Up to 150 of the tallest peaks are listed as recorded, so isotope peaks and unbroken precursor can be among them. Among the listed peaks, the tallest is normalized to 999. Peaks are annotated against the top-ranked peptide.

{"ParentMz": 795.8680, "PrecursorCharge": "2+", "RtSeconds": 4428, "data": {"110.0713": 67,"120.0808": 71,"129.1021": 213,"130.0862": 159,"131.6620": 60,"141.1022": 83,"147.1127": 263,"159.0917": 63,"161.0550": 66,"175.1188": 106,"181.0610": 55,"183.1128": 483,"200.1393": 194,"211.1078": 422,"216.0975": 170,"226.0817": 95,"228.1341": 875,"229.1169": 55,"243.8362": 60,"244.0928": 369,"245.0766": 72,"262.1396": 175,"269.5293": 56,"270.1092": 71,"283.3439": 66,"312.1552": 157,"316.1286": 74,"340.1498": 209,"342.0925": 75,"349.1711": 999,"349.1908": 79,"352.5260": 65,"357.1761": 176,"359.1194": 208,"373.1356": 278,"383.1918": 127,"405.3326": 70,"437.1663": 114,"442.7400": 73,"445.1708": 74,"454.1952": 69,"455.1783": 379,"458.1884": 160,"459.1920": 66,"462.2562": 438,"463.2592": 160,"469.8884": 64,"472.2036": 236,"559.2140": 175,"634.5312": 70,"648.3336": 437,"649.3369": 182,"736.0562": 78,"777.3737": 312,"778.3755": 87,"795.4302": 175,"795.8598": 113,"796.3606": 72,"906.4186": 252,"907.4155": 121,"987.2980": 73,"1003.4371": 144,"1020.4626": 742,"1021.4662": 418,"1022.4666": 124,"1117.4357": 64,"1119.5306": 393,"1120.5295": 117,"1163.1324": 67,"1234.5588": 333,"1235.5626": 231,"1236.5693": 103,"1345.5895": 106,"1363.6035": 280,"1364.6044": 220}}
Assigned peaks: y1 +K = 147.1127, y2 +D = 262.1396, y3 +S = 349.1711, y4 +I = 462.2562, y5 +W = 648.3336, y6 +E = 777.3737, y7 +E = 906.4186, y8 +N = 1020.4626, y9 +V = 1119.5306, y10 +D = 1234.5588, y11 +E = 1363.6035, b2 +LN = 228.1341, b3 +E = 357.1761, b4 +D = 472.2036, y1-H2O = 129.1021, y1-NH3 = 130.0862, y8-NH3 = 1003.4371, y11-H2O = 1345.5895, b2-NH3 = 211.1078, b3-NH3 = 340.1498, b4-H2O = 454.1952, b4-NH3 = 455.1783, a2 = 200.1393, internal NE-CO = 216.0975, internal NE-H2O = 226.0817, internal NE = 244.0928, internal ED = 245.0766, internal EW = 316.1286, internal NED = 359.1194, internal NEE = 373.1356, internal EEW = 445.1708, internal NEDV = 458.1884, internal NEEW = 559.2140, W immonium = 159.0917, internal NEDV iso1 = 459.1920, y4 iso1 = 463.2592, y5 iso1 = 649.3369, y6 iso1 = 778.3755, y7 iso1 = 907.4155, y8 iso1 = 1021.4662, y8 iso2 = 1022.4666, y9 iso1 = 1120.5295, y10 iso1 = 1235.5626, y10 iso2 = 1236.5693, y11 iso1 = 1364.6044
Top hit: LNEDVNEEWISDK (very strong)
Modifications: none; Chemical formula: C68H103N17O27; Theoretical neutral mass: 1589.7209 Da; Precursor mass error: +0.3 ppm; Intensity explained: 80%; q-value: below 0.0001; Observed mass: 1589.721 Da

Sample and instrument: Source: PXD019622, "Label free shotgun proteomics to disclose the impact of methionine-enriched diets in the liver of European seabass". Sample: Dicentrarchus labrax. The sample: material: liver; time: 85 days of feeding. Proteolysis was carried out with trypsin. MS used: Q Exactive.